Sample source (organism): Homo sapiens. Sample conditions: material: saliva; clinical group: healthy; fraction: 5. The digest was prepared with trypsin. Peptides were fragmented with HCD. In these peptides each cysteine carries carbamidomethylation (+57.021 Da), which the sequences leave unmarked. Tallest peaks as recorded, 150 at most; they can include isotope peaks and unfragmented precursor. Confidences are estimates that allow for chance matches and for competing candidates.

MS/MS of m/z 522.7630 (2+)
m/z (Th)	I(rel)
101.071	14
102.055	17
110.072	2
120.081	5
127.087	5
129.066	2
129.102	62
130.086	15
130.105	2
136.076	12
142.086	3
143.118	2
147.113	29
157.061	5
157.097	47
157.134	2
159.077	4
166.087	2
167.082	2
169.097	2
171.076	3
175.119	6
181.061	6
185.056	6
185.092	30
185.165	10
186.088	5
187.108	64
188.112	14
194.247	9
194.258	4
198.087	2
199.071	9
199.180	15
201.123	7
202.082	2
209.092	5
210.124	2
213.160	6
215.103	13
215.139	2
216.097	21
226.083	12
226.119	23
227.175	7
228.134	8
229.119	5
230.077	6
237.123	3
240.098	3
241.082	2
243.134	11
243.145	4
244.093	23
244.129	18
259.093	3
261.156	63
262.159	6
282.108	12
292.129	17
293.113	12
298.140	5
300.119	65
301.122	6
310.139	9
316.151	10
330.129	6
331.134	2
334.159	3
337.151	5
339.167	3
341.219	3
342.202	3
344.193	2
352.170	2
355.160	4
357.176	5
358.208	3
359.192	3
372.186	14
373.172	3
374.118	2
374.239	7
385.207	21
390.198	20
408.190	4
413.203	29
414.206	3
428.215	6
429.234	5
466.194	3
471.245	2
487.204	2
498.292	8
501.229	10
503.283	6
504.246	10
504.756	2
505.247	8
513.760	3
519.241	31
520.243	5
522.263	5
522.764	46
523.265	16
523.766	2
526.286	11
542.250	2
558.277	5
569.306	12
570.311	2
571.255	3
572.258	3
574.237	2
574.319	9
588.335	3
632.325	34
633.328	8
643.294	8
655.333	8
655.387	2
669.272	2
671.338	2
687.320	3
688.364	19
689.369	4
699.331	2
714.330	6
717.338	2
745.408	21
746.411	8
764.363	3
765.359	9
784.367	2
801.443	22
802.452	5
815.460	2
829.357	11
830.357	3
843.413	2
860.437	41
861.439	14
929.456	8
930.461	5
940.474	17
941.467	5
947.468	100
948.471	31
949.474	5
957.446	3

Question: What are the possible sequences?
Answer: PSDLLEENK [99%]

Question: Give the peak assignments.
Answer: 947.468: y8 | 300.119: b3 | 261.156: y2 | 129.102: y1-H2O | 157.097: a2 | 522.764: prec^2+ | 860.437: y7 | 632.325: y5 | 948.471: y8 M+1 | 519.241: y4 | 185.092: b2 | 147.113: y1 | 413.203: b4 | 244.093: internal EN | 385.207: a4 | 745.408: y6 | 216.097: internal EN-CO | 390.198: y3 | 244.129: y2-NH3 | 102.055: E immonium | 523.265: prec^2+ M+1 | 199.180: internal LL-CO | 130.086: y1-NH3 | 861.439: y7 M+1 | 372.186: y3-H2O | 282.108: b3-H2O | 226.083: internal EN-H2O | 526.286: b5 | 243.134: internal LE | 316.151: internal SDL | 501.229: y4-H2O | 655.333: b6 | 929.456: y8-H2O | 746.411: y6 M+1 | 633.328: y5 M+1 | 498.292: a5 | 201.123: internal DL-CO | 227.175: internal LL | 301.122: b3 M+1 | 262.159: y2 M+1 | 930.461: y8-H2O M+1 | 520.243: y4 M+1 | 429.234: internal SDLL | 229.119: internal DL | 949.474: y8 M+2 | 298.140: internal SDL-H2O | 243.145: y2-H2O | 259.093: internal EE | 414.206: b4 M+1 | 373.172: y3-NH3 | 342.202: internal DLL | 513.760: prec-H2O^2+ | 241.082: internal EE-H2O | 843.413: y7-NH3 | 130.105: y1-H2O M+1 | 523.766: prec^2+ M+2 | 167.082: b2-H2O | 784.367: b7 | 215.139: internal LE-CO | 471.245: internal DLLE

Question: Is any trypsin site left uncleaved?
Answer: Zero missed sites.

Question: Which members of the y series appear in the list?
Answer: y1, y2, y3, y4, y5, y6, y7 and y8.

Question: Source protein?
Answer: RalBP1-associated Eps domain-containing protein 1 (REPS1, Q96D71), residues 488 to 496.